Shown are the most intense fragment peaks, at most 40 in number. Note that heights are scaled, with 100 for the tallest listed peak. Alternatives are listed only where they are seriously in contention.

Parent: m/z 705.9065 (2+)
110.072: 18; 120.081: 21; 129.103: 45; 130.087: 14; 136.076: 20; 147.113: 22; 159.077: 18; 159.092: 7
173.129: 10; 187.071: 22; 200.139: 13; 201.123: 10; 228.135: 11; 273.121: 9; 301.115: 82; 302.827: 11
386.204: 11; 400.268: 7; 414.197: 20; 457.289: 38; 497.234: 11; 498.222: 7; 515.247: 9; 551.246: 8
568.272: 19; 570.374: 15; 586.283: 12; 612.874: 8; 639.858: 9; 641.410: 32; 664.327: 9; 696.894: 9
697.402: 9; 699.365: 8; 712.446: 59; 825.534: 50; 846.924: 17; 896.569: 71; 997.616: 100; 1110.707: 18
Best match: DANLTALAAIGPRK
Confidence: 99%
Modified residues: none
Molecular formula: C61H107N19O19
Theoretical neutral mass: 1409.7991 Da
Precursor mass error: -0.4 ppm
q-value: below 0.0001
Residues whose order the peaks leave open: D1-A2, P12-R13
Peak identities:
110.072: 18 "none"; 120.081: 21 "none"; 129.103: 45 "y1-H2O"; 130.087: 14 "y1-NH3"; 136.076: 20 "none"; 147.113: 22 "y1"; 159.077: 18 "a2"; 159.092: 7 "none"
173.129: 10 "none"; 187.071: 22 "b2"; 200.139: 13 "internal NL-CO"; 201.123: 10 "none"; 228.135: 11 "internal NL"; 273.121: 9 "a3"; 301.115: 82 "b3"; 302.827: 11 "none"
386.204: 11 "a4"; 400.268: 7 "y3"; 414.197: 20 "b4"; 457.289: 38 "y4"; 497.234: 11 "b5-H2O"; 498.222: 7 "b5-NH3"; 515.247: 9 "b5"; 551.246: 8 "none"
568.272: 19 "b6-H2O"; 570.374: 15 "y5"; 586.283: 12 "b6"; 612.874: 8 "y12^2"; 639.858: 9 "none"; 641.410: 32 "y6"; 664.327: 9 "none"; 696.894: 9 "p-H2O^2"
697.402: 9 "p-NH3^2"; 699.365: 8 "b7"; 712.446: 59 "y7"; 825.534: 50 "y8"; 846.924: 17 "none"; 896.569: 71 "y9"; 997.616: 100 "y10"; 1110.707: 18 "y11"

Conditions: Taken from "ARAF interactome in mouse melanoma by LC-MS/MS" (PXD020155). Taxonomy: Mus musculus. Enzyme: trypsin. Instrument: Q Exactive HF-X; fragmentation: HCD.